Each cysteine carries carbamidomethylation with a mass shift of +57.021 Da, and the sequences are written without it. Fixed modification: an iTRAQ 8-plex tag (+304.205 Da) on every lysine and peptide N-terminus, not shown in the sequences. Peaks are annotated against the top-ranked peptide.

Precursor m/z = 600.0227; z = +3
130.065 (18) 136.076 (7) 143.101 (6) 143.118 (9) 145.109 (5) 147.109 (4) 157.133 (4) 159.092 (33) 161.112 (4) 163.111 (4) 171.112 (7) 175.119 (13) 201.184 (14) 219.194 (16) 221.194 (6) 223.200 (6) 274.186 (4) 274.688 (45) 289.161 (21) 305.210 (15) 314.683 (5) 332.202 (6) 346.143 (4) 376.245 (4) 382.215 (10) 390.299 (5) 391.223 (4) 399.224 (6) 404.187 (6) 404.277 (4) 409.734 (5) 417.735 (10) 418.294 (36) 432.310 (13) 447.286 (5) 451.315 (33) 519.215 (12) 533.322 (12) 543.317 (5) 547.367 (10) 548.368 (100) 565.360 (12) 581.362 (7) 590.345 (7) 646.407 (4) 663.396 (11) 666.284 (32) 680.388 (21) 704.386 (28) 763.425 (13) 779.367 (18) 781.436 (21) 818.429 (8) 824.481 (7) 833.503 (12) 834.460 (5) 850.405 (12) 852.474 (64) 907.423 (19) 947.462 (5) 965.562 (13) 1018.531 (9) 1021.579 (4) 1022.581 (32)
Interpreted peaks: 143.118 internal LG-CO; 171.112 internal LG; 274.688 y2^2; 305.210 tag ion; 332.202 y3^2; 390.299 a1; 399.224 internal LGLD; 418.294 b1; 451.315 y1; 548.368 y2; 565.360 b2; 663.396 y3; 680.388 b3; 763.425 b4-H2O; 781.436 b4; 824.481 a5; 833.503 y5; 834.460 b5-H2O; 852.474 b5; 965.562 b6; 1022.581 b7
Peptide matches:
* LFDTALGLDPK (confidence 99%)
Molecular formula: C69[13C]14H136N18[15N]2O23; Calculated mass: 1797.0498 Da; Mass error: -1.9 ppm; Share of listed intensity explained: 52%; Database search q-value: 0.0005; Residues the ladder does not order: none

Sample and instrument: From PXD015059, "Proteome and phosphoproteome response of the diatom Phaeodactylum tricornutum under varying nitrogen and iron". The sample was sourced from Phaeodactylum tricornutum. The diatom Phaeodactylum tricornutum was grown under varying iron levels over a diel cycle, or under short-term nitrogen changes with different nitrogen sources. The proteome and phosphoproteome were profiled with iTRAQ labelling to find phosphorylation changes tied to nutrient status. Conditions of this sample: material: cells. The protease used was trypsin. What were the spectra measured on? LTQ Orbitrap Velos.